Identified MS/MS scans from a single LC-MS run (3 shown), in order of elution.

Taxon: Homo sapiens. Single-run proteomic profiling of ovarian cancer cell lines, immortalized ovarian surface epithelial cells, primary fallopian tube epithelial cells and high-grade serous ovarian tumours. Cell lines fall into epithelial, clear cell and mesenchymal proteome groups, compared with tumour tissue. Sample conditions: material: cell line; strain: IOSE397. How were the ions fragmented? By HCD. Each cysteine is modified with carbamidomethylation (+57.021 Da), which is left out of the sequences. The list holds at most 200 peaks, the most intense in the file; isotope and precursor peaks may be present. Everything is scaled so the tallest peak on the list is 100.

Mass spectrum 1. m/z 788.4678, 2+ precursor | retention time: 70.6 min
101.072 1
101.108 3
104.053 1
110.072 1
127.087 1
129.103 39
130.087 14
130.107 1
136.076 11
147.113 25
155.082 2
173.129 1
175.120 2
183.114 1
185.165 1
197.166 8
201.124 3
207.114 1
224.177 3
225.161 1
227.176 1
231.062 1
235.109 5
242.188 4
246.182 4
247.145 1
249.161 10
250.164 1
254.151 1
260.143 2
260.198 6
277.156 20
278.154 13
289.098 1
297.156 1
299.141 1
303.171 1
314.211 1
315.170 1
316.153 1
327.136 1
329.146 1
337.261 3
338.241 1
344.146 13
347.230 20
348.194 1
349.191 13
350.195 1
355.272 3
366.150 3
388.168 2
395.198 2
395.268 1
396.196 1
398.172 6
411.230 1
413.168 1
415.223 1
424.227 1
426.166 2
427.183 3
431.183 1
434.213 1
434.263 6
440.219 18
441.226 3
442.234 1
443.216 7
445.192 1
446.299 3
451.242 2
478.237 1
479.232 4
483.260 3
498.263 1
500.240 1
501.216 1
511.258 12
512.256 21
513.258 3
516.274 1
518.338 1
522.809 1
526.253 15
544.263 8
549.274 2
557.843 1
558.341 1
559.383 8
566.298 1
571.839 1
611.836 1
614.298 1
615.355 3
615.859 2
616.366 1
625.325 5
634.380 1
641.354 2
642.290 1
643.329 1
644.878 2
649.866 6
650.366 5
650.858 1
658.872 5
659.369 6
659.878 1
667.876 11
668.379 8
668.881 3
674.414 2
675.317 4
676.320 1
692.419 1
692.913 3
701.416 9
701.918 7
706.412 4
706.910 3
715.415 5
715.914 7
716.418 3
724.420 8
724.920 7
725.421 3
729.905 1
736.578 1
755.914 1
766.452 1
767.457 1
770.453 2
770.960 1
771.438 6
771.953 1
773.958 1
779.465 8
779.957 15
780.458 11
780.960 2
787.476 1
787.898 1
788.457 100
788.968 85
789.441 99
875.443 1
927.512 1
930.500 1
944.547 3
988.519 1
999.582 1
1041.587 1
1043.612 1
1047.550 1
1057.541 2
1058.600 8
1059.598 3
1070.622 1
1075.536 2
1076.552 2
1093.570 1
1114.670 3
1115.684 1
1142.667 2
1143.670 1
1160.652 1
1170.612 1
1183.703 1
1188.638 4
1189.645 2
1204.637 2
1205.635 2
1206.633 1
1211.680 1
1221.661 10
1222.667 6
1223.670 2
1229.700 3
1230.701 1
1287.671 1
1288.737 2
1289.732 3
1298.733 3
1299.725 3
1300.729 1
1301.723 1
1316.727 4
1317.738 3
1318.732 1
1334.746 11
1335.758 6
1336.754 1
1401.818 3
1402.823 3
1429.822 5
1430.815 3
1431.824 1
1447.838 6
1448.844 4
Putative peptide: KLLYNRPGTVSSLK [0.99]
Mass error: +4.2 ppm
Backbone bonds with an ion: 10 of 13
Neutral mass: 1574.921 Da
Fragment assignments: 147.113 -> y(1) | 260.198 -> y(2) | 347.230 -> y(3) | 434.263 -> y(4) | 634.380 -> y(6) | 1058.600 -> y(10) | 1221.661 -> y(11) | 1334.746 -> y(12) | 667.876 -> y(12)^2 | 1447.838 -> y(13) | 724.420 -> y(13)^2 | 242.188 -> b(2) | 355.272 -> b(3) | 518.338 -> b(4) | 1043.612 -> b(9) | 1142.667 -> b(10) | 571.839 -> b(10)^2 | 1229.700 -> b(11) | 615.355 -> b(11)^2 | 1316.727 -> b(12) | 658.872 -> b(12)^2 | 1429.822 -> b(13) | 715.415 -> b(13)^2 | 129.103 -> y(1)-H2O | 130.087 -> y(1)-NH3 | 1204.637 -> y(11)-NH3 | 659.369 -> y(12)-NH3^2 | 224.177 -> b(2)-H2O | 225.161 -> b(2)-NH3 | 337.261 -> b(3)-H2O | 338.241 -> b(3)-NH3 | 1298.733 -> b(12)-H2O | 649.866 -> b(12)-H2O^2 | 706.412 -> b(13)-H2O^2 | 101.108 -> a(1) | 1288.737 -> a(12) | 1401.818 -> a(13) | 779.465 -> precursor-H2O^2 | 779.957 -> precursor-NH3^2 | 127.087 -> int(PG-CO) | 155.082 -> int(PG) | 173.129 -> int(TV-CO) | 183.114 -> int(TV-H2O) | 201.124 -> int(TV) | 227.176 -> int(LL) | 249.161 -> int(LY-CO) | 277.156 -> int(LY) | 434.213 -> int(YNR) | 442.234 -> int(PGTVS) | 136.076 -> imm. Y | 130.107 -> y(1)-H2O+i | 250.164 -> int(LY-CO)+i | 615.859 -> b(11)^2+i | 616.366 -> b(11)^2+2i | 650.366 -> b(12)-H2O^2+i | 668.379 -> y(12)^2+i | 668.881 -> y(12)^2+2i | 706.910 -> b(13)-H2O^2+i | 715.914 -> b(13)^2+i | 716.418 -> b(13)^2+2i | 724.920 -> y(13)^2+i | 725.421 -> y(13)^2+2i | 780.458 -> precursor-NH3^2+i | 780.960 -> precursor-NH3^2+2i | 1059.598 -> y(10)+i | 1143.670 -> b(10)+i | 1205.635 -> y(11)-NH3+i | 1206.633 -> y(11)-NH3+2i | 1222.667 -> y(11)+i | 1223.670 -> y(11)+2i | 1230.701 -> b(11)+i | 1289.732 -> a(12)+i | 1317.738 -> b(12)+i | 1318.732 -> b(12)+2i | 1335.758 -> y(12)+i | 1336.754 -> y(12)+2i | 1402.823 -> a(13)+i | 1430.815 -> b(13)+i | 1431.824 -> b(13)+2i | 1448.844 -> y(13)+i

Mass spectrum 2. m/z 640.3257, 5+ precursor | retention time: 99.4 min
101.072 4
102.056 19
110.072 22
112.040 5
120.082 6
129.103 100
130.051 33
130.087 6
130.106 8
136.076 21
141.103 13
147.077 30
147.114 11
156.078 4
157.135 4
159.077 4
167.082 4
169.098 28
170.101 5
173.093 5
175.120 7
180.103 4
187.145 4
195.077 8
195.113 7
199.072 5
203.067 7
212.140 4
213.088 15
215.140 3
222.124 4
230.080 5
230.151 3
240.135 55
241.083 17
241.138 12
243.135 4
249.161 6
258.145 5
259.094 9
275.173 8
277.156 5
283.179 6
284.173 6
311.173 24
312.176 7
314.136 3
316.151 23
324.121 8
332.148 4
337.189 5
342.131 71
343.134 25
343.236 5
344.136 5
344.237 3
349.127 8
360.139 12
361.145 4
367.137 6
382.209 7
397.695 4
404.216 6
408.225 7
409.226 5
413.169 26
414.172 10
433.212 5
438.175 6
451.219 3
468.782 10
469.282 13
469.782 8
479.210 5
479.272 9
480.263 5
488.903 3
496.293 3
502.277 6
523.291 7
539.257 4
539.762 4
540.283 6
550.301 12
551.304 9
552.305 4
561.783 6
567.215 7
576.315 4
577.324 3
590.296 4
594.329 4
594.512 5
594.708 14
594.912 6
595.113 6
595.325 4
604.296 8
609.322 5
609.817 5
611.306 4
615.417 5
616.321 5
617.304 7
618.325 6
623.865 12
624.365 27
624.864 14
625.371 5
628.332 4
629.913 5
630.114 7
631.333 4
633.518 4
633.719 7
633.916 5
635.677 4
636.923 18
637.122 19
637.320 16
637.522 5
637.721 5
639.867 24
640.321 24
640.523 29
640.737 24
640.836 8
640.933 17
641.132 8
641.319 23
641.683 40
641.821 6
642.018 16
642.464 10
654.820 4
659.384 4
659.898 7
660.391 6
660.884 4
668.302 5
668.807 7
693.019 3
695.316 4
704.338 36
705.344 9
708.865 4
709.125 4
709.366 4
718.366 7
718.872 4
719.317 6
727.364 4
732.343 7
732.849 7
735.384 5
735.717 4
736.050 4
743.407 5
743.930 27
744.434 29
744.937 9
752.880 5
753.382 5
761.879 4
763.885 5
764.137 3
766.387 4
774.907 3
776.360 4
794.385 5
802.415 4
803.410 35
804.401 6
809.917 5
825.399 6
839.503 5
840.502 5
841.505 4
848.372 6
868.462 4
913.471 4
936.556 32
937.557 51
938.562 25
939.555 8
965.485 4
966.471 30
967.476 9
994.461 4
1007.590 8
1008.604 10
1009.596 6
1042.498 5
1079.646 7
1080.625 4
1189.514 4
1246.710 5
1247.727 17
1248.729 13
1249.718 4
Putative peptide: NDHAEKVAEKLEALSVKEETKEDAEEKQ [0.99]
Mass error: +5.8 ppm
Backbone bonds with an ion: 21 of 27
Neutral mass: 3196.592 Da
Fragment assignments: 147.077 -> y(1) | 275.173 -> y(2) | 404.216 -> y(3) | 604.296 -> y(5) | 719.317 -> y(6) | 848.372 -> y(7) | 539.257 -> y(9)^2 | 668.302 -> y(11)^2 | 732.343 -> y(12)^2 | 825.399 -> y(14)^2 | 735.384 -> y(19)^3 | 594.512 -> y(26)^5 | 230.080 -> b(2) | 367.137 -> b(3) | 438.175 -> b(4) | 567.215 -> b(5) | 695.316 -> b(6) | 794.385 -> b(7) | 397.695 -> b(7)^2 | 433.212 -> b(8)^2 | 994.461 -> b(9) | 561.783 -> b(10)^2 | 618.325 -> b(11)^2 | 718.366 -> b(13)^2 | 774.907 -> b(14)^2 | 130.051 -> y(1)-NH3 | 258.145 -> y(2)-NH3 | 349.127 -> b(3)-H2O | 609.322 -> b(11)-H2O^2 | 609.817 -> b(11)-NH3^2 | 709.366 -> b(13)-H2O^2 | 766.387 -> b(14)-NH3^2 | 809.917 -> b(15)-NH3^2 | 966.471 -> a(9) | 636.923 -> precursor-NH3^5 | 640.321 -> precursor^5 | 101.072 -> imm. Q | 102.056 -> imm. E | 110.072 -> imm. H | 539.762 -> y(9)^2+i | 594.708 -> y(26)^5+i | 594.912 -> y(26)^5+2i | 595.113 -> y(26)^5+3i | 637.122 -> precursor-NH3^5+i | 637.320 -> precursor-NH3^5+2i | 637.522 -> precursor-NH3^5+3i | 640.523 -> precursor^5+i | 668.807 -> y(11)^2+i | 718.872 -> b(13)^2+i | 732.849 -> y(12)^2+i | 735.717 -> y(19)^3+i | 736.050 -> y(19)^3+2i | 967.476 -> a(9)+i

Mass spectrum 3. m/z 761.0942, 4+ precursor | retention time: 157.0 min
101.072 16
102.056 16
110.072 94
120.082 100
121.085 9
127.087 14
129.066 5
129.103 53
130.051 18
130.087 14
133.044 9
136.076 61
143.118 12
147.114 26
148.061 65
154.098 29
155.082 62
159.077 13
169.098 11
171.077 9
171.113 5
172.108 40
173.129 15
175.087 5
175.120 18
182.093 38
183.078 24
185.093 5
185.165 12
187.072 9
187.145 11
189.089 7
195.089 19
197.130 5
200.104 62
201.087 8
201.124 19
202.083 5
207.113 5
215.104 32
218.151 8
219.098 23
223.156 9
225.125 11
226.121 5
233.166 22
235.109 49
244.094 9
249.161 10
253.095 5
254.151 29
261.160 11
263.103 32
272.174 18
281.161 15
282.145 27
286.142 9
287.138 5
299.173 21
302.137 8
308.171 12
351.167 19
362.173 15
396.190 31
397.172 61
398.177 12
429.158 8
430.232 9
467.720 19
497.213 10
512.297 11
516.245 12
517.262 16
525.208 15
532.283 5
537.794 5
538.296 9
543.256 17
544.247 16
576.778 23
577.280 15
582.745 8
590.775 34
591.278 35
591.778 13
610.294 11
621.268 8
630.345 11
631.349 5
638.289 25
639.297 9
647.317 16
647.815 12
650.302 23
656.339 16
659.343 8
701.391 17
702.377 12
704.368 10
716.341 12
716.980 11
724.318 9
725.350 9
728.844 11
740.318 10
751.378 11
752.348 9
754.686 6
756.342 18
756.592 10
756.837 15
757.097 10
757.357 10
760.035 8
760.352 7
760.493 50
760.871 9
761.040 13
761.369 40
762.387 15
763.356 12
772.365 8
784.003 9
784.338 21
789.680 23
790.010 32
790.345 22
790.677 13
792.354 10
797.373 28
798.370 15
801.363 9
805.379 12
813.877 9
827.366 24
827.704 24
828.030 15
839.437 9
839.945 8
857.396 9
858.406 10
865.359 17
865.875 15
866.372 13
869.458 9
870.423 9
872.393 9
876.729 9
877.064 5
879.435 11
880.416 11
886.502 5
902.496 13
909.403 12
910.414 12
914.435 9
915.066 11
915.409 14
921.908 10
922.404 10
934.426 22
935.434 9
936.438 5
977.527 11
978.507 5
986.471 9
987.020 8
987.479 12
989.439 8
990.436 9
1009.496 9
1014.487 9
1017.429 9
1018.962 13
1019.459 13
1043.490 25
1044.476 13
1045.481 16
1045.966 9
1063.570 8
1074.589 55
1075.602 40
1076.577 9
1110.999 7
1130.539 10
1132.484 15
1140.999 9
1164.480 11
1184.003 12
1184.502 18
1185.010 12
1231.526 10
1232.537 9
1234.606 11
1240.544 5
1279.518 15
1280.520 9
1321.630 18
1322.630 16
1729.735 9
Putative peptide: QAVDFLSNEGHIYSTVDDDHFKSTDAE isolated at M+1 [0.85]
Backbone bonds with an ion: 16 of 26
Neutral mass: 3040.348 Da (M+1 peak)
Fragment assignments: 148.061 -> y(1) | 219.098 -> y(2) | 650.302 -> y(6) | 797.373 -> y(7) | 934.426 -> y(8) | 467.720 -> y(8)^2 | 1164.480 -> y(10) | 582.745 -> y(10)^2 | 1279.518 -> y(11) | 740.318 -> y(13)^2 | 1729.735 -> y(15) | 865.359 -> y(15)^2 | 921.908 -> y(16)^2 | 990.436 -> y(17)^2 | 1018.962 -> y(18)^2 | 1184.003 -> y(21)^2 | 789.680 -> y(21)^3 | 1240.544 -> y(22)^2 | 827.366 -> y(22)^3 | 200.104 -> b(2) | 299.173 -> b(3) | 130.051 -> y(1)-H2O | 201.087 -> y(2)-H2O | 1231.526 -> y(22)-H2O^2 | 182.093 -> b(2)-H2O | 183.078 -> b(2)-NH3 | 281.161 -> b(3)-H2O | 282.145 -> b(3)-NH3 | 396.190 -> b(4)-H2O | 397.172 -> b(4)-NH3 | 543.256 -> b(5)-H2O | 544.247 -> b(5)-NH3 | 656.339 -> b(6)-H2O | 858.406 -> b(8)-NH3 | 986.471 -> b(9)-H2O | 1043.490 -> b(10)-H2O | 1044.476 -> b(10)-NH3 | 590.775 -> b(11)-H2O^2 | 591.278 -> b(11)-NH3^2 | 647.317 -> b(12)-H2O^2 | 728.844 -> b(13)-H2O^2 | 772.365 -> b(14)-H2O^2 | 101.072 -> a(1) | 172.108 -> a(2) | 756.342 -> precursor-H2O^4 | 756.592 -> precursor-NH3^4 | 143.118 -> int(AV-CO) | 159.077 -> int(EG-CO) | 171.077 -> int(ST-H2O) | 171.113 -> int(AV) | 173.129 -> int(LS-CO) | 187.072 -> int(EG) | 189.089 -> int(ST) | 195.089 -> int(GH) | 201.124 -> int(LS) | 202.083 -> int(SN) | 215.104 -> int(VD) | 233.166 -> int(FL-CO) | 235.109 -> int(DF-CO) | 244.094 -> int(NE) | 253.095 -> int(DH) | 261.160 -> int(FL) | 263.103 -> int(DF) | 286.142 -> int(AVD) | 308.171 -> int(GHI) | 362.173 -> int(VDF) | 102.056 -> imm. E | 110.072 -> imm. H | 120.082 -> imm. F | 136.076 -> imm. Y | 121.085 -> imm. F+i | 398.177 -> b(4)-NH3+i | 591.778 -> b(11)-NH3^2+i | 647.815 -> b(12)-H2O^2+i | 756.837 -> precursor-NH3^4+i | 790.010 -> y(21)^3+i | 790.345 -> y(21)^3+2i | 790.677 -> y(21)^3+3i | 798.370 -> y(7)+i | 827.704 -> y(22)^3+i | 922.404 -> y(16)^2+i | 935.434 -> y(8)+i | 936.438 -> y(8)+2i | 987.479 -> b(9)-H2O+i | 1019.459 -> y(18)^2+i | 1045.481 -> b(10)-NH3+i | 1184.502 -> y(21)^2+i | 1185.010 -> y(21)^2+2i | 1280.520 -> y(11)+i